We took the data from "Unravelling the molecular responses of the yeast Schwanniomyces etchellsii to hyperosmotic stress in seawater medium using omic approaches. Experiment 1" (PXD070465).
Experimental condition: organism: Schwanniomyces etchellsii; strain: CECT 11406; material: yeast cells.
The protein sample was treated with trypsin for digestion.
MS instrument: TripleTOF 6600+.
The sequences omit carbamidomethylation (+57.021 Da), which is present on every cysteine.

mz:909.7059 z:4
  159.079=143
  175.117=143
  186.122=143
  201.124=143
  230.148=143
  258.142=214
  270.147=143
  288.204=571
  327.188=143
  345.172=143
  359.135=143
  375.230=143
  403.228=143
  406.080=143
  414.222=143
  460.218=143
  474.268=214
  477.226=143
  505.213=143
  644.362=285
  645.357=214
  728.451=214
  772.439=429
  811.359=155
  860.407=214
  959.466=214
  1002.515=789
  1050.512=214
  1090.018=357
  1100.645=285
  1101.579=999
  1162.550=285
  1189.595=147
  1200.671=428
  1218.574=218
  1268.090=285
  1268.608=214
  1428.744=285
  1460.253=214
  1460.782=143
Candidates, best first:
  TGVSCIVPFATHVDQTEHDLDIVVTEQGLADLR, very likely, 90%
Modifications: only the fixed ones
Calculated mass: 3634.7937 Da
Intensity explained: 62%
Bonds covered: 15 of 32
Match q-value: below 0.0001
Stretches of unproven order: T1-G2, I6-V7, P8-L20, D21-I22, T25-E26, G28-L29
Interpreted peaks: y10 at 1101.579; y9 at 1002.515; y2 at 288.204; y7 at 772.439; y11 at 1200.671; y6 at 644.362; b23++ at 1268.090; y13 at 1428.744; b22++ at 1218.574; b3 at 258.142; y4 at 474.268; y26++ at 1460.253; b2 at 159.079; y1 at 175.117; VT internal at 201.124; a3 at 230.148; b4 at 345.172; y3 at 403.228; VSCI internal at 460.218; b5 at 505.213